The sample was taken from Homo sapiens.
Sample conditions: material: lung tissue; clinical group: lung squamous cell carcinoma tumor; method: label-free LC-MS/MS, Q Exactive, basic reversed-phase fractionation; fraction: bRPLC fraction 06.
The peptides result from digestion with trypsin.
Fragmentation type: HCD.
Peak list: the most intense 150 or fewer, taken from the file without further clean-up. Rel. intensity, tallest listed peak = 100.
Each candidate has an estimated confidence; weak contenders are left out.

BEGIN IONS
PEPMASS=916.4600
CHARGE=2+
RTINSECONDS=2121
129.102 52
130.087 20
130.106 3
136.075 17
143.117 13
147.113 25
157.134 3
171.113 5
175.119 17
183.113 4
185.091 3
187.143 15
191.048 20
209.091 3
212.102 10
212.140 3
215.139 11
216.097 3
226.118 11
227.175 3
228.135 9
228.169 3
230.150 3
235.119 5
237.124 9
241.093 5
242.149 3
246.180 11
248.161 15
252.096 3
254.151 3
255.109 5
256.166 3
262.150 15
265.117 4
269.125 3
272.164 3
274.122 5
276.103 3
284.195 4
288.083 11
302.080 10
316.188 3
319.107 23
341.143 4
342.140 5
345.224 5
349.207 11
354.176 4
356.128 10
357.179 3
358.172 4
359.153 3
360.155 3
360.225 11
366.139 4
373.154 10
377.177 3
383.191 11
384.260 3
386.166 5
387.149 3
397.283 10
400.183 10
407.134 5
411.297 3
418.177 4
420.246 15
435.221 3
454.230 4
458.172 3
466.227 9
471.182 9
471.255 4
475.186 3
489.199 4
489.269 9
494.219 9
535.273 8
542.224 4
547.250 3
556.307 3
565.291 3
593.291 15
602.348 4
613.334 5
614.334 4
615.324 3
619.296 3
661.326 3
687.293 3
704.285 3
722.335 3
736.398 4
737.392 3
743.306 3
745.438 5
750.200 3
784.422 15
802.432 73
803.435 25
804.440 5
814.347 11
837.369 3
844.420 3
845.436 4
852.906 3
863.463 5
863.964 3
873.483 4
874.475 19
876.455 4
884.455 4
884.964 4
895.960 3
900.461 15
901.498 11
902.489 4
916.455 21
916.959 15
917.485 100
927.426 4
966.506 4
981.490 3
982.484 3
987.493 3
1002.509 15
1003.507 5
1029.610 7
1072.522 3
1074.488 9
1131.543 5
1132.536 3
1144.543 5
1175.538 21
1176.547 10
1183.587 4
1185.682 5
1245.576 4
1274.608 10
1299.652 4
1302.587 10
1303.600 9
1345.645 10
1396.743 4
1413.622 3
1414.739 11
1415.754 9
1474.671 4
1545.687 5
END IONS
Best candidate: [Carbamyl]-M[Oxidation]QVGGDGVKVPGIDATTK - 90%
Elemental formula: C76H130N22O28S | Monoisotopic mass: 1830.9146 Da | Intensity explained: 31% | Backbone bonds with an ion: 11 of 17 | Protein match: Neuroblast differentiation-associated protein AHNAK (AHNAK, Q09666)
Peak assignments: 802.432: y8 | 129.102: y1-H2O | 803.435: y8 M+1 | 147.113: y1 | 319.107: b2 | 191.048: b1 | 130.087: y1-NH3 | 784.422: y8-H2O | 248.161: y2 | 420.246: y4 | 349.207: y3 | 901.498: y9 | 383.191: PGID internal | 302.080: b2-NH3 | 535.273: y5 | 1185.682: y12 | 804.440: y8 M+2 | 255.109: b2-CH4SO | 418.177: b3 | 454.230: PGIDA internal | 1396.743: y15-H2O | 354.176: b3-CH4SO | 966.506: b10-CH4SO | 230.150: y2-H2O | 130.106: y1-H2O M+1 | 458.172: b4-NH3 | 357.179: GIDA internal | 254.151: VPG internal | 384.260: GVKV internal